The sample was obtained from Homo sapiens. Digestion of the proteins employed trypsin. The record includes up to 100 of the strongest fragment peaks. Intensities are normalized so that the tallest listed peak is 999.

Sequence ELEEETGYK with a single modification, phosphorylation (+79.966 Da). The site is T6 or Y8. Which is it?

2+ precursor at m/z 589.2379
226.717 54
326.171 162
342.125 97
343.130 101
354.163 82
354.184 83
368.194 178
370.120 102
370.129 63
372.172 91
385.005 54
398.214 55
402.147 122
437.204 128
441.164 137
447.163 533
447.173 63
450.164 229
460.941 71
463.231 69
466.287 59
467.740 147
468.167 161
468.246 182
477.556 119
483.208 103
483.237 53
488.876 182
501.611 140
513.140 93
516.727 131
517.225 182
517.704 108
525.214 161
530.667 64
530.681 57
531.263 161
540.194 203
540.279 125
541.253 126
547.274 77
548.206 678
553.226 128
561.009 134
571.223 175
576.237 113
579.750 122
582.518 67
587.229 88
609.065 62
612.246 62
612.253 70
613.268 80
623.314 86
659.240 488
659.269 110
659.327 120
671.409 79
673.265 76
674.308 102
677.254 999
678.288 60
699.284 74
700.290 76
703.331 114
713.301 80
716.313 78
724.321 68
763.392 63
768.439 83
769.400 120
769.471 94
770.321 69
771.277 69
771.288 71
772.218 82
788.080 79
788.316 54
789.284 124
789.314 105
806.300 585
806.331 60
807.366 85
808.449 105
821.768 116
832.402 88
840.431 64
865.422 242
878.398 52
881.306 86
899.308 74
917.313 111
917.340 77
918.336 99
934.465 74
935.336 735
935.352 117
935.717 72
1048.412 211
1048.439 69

Modified at Y8: ELEEETGY(ph)K. A fit to y3 at 447.163 and b7 at 788.316 is obtained with Y8 and not with T6.

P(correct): 99%
Peak assignments: b3-18 (354.163); b3 (372.172); y3 (447.163); y7^2 (468.167); b4-18 (483.208); y4 (548.206); b5-18 (612.253); y5-18 (659.240); y5 (677.254); b6-18 (713.301); b7-18 (770.321); b7 (788.316); y6-17 (789.284); y6 (806.300); y7-18 (917.340); y7 (935.336); y8 (1048.412)